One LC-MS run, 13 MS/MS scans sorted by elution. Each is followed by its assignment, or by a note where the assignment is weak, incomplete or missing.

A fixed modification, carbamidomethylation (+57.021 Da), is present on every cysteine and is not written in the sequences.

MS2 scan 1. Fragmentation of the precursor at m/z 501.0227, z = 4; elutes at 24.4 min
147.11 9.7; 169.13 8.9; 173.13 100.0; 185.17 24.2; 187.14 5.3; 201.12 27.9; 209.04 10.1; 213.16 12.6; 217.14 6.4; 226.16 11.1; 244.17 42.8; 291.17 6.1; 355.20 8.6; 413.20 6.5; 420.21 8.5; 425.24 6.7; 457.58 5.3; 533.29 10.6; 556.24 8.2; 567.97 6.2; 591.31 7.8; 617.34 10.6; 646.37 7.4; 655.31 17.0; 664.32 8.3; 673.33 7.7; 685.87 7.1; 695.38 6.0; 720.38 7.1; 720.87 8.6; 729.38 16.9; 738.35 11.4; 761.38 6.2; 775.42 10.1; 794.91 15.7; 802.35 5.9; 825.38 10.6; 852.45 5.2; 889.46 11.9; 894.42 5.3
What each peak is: y1 +K = 147.11, y2 +P = 244.17, y9^3 = 355.20, y11^2 +LG = 617.34, y12^2 +H = 685.87, y12^3 = 457.58, y13^2 +S = 729.38, y14^2 +M = 794.91, y15^3 +L = 567.97, b2 +SL = 201.12, y2-18 = 226.16, y8-18 = 889.46, y13-18^2 = 720.38, y13-17^2 = 720.87, a2 = 173.13, int LV-28 = 185.17, int LV = 213.16
Top candidate: SLVLMSHLGRPDGHKEPK (prob. 99%)
Looks chimeric with: INELIESGK/2 at m/z 501.78, with y3 = 291.17, y4 = 420.21, y5 = 533.29, y6 = 646.37, y7 = 775.42

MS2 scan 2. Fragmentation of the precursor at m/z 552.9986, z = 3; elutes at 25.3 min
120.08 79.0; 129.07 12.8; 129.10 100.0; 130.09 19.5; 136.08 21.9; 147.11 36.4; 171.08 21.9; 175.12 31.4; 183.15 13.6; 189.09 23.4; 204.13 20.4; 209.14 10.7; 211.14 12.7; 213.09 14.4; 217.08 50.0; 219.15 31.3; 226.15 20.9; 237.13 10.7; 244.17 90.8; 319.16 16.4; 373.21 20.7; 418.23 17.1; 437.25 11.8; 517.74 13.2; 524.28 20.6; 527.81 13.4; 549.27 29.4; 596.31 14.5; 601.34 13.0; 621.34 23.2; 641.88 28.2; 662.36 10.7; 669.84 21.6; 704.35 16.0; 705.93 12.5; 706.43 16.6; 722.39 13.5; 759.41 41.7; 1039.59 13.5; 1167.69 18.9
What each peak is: y1 +K = 147.11, y2 +P = 244.17, y12^2 = 641.88, y13^2 +K = 705.93, b11^2 = 601.34, y1-18 = 129.10, y1-17 = 130.09, y2-18 = 226.15, a2 = 219.15, imm. F = 120.08, y13^2 isotope = 706.43
Top candidate: VFKGNRPTTSIVLPK (prob. 90%)

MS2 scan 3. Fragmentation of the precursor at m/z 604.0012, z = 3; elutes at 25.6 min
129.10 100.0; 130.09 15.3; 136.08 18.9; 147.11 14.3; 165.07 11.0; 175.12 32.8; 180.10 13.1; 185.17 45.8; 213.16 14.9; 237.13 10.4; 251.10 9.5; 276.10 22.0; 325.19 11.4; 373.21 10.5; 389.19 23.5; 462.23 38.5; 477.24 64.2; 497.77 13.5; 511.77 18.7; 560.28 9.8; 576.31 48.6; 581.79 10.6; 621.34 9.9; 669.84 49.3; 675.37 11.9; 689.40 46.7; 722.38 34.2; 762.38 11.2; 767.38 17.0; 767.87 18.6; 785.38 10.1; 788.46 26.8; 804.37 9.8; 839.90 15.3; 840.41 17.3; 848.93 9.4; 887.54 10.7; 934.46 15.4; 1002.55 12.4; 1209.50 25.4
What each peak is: y1 +R = 175.12, y5 = 477.24, y6 +V = 576.31, y7 +L = 689.40, y8 +V = 788.46, y9 +V = 887.54, y10 +D = 1002.55, b8^2 = 462.23, b9^2 +V = 511.77, y13-17^2 = 675.37
Top candidate: LDKSQVHDVVLVGGSTR (prob. 90%)

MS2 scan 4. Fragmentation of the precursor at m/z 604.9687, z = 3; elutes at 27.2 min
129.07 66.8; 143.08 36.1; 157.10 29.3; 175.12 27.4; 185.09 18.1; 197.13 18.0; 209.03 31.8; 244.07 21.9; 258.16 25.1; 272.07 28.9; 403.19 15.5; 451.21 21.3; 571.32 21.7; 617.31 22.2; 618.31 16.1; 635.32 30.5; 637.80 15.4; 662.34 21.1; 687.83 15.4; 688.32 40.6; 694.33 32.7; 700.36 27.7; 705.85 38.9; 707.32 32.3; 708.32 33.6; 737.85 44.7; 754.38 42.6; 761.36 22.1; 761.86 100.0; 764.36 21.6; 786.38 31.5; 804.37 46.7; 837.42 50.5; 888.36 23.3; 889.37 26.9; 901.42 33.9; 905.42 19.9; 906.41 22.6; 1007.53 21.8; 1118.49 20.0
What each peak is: y1 +R = 175.12, y5 = 635.32, y6 +E = 764.36, y7 +H = 901.42, y7^2 = 451.21, y13^2 = 694.33, y14^2 +S = 737.85, y15^2 +P = 786.38, b2 +AA = 143.08, y2-64 = 258.16, y5-64 = 571.32, y5-18 = 617.31, y6-64 = 700.36, y7-64 = 837.42, y9-64 = 1007.53, y13-64^2 = 662.34, y14-64^2 = 705.85, y15-64^2 = 754.38
Top candidate: AAVPSGASTGIHEALEM[Oxidation]R (prob. 90%)

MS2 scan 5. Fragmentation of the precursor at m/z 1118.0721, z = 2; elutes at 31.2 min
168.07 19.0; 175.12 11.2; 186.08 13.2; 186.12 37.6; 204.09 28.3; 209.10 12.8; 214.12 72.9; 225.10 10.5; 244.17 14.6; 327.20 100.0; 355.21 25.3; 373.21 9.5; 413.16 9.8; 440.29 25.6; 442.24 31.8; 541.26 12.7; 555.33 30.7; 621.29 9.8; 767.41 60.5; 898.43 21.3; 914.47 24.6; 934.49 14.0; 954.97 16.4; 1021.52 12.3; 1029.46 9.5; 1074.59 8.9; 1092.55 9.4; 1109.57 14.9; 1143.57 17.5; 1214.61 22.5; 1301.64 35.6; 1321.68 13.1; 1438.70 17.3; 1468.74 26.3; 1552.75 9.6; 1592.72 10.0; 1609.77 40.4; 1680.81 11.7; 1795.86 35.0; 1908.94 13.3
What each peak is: y3 +HAK = 355.21, y4 +S = 442.24, y5 +I = 555.33, y7 +PD = 767.41, y8 +F = 914.47, y10 +TQ = 1143.57, y11 +A = 1214.61, y12 +S = 1301.64, y13 +H = 1438.70, y14 +N = 1552.75, y15 +G = 1609.77, y16 +W = 1795.86, y16^2 = 898.43, y17 +I = 1908.94, y17^2 = 954.97, b2 +NV = 214.12, b3 +I = 327.20, b4 +I = 440.29, b8 = 934.49, b9 +S = 1021.52, b10 +A = 1092.55, b12 +TQ = 1321.68, b13 +F = 1468.74, b15 +PD = 1680.81, a2 = 186.12, p-17^2 = 1109.57, int HA = 209.10, int HS = 225.10
Top candidate: NVIIWGNHSATQFPDISHAK (prob. 99%)

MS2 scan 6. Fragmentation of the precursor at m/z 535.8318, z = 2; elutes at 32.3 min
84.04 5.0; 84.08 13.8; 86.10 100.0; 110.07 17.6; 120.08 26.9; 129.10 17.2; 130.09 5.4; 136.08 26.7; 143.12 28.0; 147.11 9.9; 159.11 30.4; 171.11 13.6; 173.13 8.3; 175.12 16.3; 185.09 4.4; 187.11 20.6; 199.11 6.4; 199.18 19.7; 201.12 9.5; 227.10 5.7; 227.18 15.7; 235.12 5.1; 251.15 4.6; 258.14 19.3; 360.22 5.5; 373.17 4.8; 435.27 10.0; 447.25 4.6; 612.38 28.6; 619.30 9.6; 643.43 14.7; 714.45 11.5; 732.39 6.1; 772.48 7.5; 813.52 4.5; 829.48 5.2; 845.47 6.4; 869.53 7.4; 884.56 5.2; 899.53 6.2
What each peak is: y1 +R = 175.12, y6 = 714.45, imm. E-18 = 84.04, imm. L/I = 86.10
Top candidate: TIAAELAILR (prob. 50%)

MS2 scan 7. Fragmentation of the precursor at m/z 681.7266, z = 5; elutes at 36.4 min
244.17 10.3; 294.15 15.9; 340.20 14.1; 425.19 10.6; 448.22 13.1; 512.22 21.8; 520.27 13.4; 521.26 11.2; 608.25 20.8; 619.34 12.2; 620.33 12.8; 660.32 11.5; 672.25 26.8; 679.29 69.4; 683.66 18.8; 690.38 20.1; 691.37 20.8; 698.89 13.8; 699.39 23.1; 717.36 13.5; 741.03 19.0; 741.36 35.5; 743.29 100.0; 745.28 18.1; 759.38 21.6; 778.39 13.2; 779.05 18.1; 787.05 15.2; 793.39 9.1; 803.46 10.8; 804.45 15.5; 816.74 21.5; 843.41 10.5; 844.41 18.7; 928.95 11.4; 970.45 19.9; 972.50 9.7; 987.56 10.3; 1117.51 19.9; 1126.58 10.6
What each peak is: y2 +M[Oxidation]K = 294.15, y3 +M = 425.19, y4 +S = 512.22, y5 +C = 672.25, y6 +A = 743.29, b9 = 972.50, b17^2 = 928.95, b20^3 +VHG = 717.36, b21^3 +A = 741.03, b23^3 +LN = 816.74, y4-64 = 448.22, y5-64 = 608.25, y6-64 = 679.29, b11-18 = 1126.58, int PNK = 340.20, b21^3 isotope = 741.36
Top candidate: TAPNKFEALATHDTMVEVHGALNTIACSMM[Oxidation]K (prob. 80%); else TAPNKFEALATHDTMVEVHGALNTIACSM[Oxidation]MK (prob. 10%)
Same sequence; the site is what is uncertain.

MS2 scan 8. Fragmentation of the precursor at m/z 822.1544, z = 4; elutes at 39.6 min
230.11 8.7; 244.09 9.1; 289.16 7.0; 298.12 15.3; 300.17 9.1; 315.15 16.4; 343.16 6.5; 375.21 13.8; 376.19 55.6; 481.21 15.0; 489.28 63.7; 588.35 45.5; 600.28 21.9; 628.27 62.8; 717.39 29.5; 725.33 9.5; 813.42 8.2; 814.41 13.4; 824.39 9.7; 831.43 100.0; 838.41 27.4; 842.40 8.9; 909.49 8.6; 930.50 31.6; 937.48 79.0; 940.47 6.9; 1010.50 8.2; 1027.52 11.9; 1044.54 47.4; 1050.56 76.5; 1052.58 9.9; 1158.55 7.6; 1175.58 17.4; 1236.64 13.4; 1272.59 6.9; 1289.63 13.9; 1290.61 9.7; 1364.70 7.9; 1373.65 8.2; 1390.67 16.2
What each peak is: y2 +NR = 289.16, y3 +S = 376.19, y4 +I = 489.28, y5 +V = 588.35, y6 +E = 717.39, y7 +N = 831.43, y8 +V = 930.50, y9 +N = 1044.54, y10 +M = 1175.58, y11 +N = 1289.63, y12 +T = 1390.67, b4 = 481.21, b5 +F = 628.27, b6 +P = 725.33, b7 +L = 838.41, b8 +V = 937.48, b9 +I = 1050.56, b10 +W = 1236.64, b11 +Q = 1364.70, y7-18 = 813.42, y7-17 = 814.41, y9-17 = 1027.52, y10-17 = 1158.55, y11-17 = 1272.59, y12-17 = 1373.65, a5 = 600.28, a8 = 909.49, int QT = 230.11, int NE = 244.09, int IW = 300.17, int WQ = 315.15, int VNE = 343.16
Top candidate: LDDHFPLVIWQTGSGTQTNMNVNEVISNR (prob. 99%)

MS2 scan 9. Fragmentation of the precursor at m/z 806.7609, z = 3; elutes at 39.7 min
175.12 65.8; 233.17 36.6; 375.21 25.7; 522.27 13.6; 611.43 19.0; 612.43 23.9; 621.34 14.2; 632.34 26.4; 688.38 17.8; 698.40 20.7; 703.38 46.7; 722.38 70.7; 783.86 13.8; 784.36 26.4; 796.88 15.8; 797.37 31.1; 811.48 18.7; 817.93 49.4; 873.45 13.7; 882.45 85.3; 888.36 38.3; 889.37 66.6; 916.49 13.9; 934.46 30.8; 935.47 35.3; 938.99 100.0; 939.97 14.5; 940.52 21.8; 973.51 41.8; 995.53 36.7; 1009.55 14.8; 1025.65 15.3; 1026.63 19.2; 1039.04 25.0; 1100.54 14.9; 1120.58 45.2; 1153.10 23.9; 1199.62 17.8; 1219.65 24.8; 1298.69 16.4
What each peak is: y1 +R = 175.12, y13^2 = 688.38, y15^2 +CV = 817.93, y16^2 +E = 882.45, y17^2 +L = 938.99, y18^2 +L = 995.53, y19^2 +S = 1039.04, y22^2 +GGN = 1153.10, y16-18^2 = 873.45
Top candidate: LGGNSLLECVVFGNVAGLEASRR (prob. 90%)

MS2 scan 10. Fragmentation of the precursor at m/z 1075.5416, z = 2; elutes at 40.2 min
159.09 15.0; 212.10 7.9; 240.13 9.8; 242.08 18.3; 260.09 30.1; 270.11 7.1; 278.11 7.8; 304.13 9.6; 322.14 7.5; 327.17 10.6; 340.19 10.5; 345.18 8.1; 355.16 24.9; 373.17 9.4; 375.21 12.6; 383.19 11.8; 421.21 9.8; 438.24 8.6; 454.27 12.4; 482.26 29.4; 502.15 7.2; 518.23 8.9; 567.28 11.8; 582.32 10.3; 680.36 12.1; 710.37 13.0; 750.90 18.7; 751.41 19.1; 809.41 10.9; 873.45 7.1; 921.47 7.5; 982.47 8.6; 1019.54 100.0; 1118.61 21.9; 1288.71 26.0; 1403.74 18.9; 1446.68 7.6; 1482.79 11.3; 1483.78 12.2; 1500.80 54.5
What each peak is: y3 +QYK = 438.24, y4 +E = 567.28, y5 +L = 680.36, y6 +E = 809.41, y8 +PL = 1019.54, y9 +V = 1118.61, y11 +GI = 1288.71, b3 +DGS = 260.09, b4 +I = 373.17, y3-17 = 421.21, y13-17 = 1482.79, b3-18 = 242.08, b4-18 = 355.16, b5-18 = 518.23, a4 = 345.18, int NP = 212.10, int YN = 278.11, int PLE = 340.19, int PLELE = 582.32, int PLELEQ = 710.37, y13-17 isotope = 1483.78
Top candidate: DGSIYNPNGIVPLELEQYK as its M+1 isotope (prob. 90%)

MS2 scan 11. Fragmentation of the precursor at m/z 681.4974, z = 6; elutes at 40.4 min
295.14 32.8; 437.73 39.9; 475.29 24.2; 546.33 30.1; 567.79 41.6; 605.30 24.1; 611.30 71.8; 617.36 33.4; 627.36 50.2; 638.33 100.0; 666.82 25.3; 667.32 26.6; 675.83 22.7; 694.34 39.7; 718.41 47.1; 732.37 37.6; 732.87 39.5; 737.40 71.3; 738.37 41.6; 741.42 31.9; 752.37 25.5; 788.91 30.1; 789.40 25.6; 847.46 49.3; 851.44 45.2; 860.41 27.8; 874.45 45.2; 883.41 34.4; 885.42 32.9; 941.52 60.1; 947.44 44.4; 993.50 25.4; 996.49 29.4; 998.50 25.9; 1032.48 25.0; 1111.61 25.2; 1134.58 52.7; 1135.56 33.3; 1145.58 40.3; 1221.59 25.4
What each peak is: y5 = 627.36, y6 +N = 741.42, y8 +SL = 941.52, y10 +GI = 1111.61, y25^3 = 883.41
Top candidate: GIIEYTEDEVVSTDFTSNSHSSIFDAGAGISLNPHFVK (prob. 60%)

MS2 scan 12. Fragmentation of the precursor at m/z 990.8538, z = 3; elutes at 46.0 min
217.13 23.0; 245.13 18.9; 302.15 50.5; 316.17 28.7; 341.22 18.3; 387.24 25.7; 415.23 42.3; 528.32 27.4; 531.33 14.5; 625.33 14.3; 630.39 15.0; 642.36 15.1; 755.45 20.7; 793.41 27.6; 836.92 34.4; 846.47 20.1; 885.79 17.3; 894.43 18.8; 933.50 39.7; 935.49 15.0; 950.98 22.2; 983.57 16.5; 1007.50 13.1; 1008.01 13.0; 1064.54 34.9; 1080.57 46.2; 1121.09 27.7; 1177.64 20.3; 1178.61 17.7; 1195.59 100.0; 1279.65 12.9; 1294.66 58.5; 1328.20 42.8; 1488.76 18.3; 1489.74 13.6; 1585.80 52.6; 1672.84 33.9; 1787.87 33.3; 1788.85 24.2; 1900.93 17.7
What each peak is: y5 = 531.33, y6 +V = 630.39, y8 +SE = 846.47, y9 +S = 933.50, y10 +F = 1080.57, y11 +D = 1195.59, y12 +V = 1294.66, y14 +GH = 1488.76, y15 +P = 1585.80, y15^2 = 793.41, y16 +S = 1672.84, y16^2 = 836.92, y17 +D = 1787.87, y17^2 = 894.43, y18 +I = 1900.93, y18^2 = 950.98, y19^2 +L = 1007.50, y20^2 +N = 1064.54, y21^2 +I = 1121.09, y22^2 +L = 1177.64, y24^2 +GF = 1279.65, y25^2 +P = 1328.20, b3 +APF = 316.17, int PF-28 = 217.13, int PF = 245.13, int FPG = 302.15, int LIN = 341.22, int PGFL = 415.23, int PGFLI = 528.32, int PGFLIN = 642.36
Top candidate: APFPGFLINLIDSPGHVDFSSEVTAALR (prob. 99%)

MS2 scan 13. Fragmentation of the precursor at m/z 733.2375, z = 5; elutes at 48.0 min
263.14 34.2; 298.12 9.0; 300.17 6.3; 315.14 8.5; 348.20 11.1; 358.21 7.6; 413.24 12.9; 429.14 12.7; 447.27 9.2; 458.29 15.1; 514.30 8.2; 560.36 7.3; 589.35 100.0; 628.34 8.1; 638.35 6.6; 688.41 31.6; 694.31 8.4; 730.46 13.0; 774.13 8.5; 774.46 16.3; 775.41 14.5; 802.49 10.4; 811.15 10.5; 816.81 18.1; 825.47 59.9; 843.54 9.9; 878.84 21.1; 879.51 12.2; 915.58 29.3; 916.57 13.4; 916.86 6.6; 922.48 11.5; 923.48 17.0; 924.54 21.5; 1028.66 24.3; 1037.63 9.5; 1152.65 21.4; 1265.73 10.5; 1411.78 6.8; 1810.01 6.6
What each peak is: y5 = 589.35, y6 +V = 688.41, y7 +H = 825.47, y7^2 = 413.24, y8 +V = 924.54, y9 +L = 1037.63, y10 +D = 1152.65, y11 +I = 1265.73, y20^3 = 774.13, y21^3 +Q = 816.81, y22^3 +W = 878.84, b8 = 802.49, b9 +L = 915.58, b9^2 = 458.29, b10 +L = 1028.66, int LW = 300.17, int WQ = 315.14, int PHL = 348.20, int PHLV = 447.27, int PHLVL = 560.36, y20^3 isotope = 774.46
Top candidate: GKPHLVLGLLWQIIRIGLFNQIDLVHVPGLFR (prob. 90%)

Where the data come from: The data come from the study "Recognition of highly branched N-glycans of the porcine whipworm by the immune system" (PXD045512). Organism(s): Trichuris suis. Digestion: trypsin. Measurements were performed with Q Exactive as the instrument.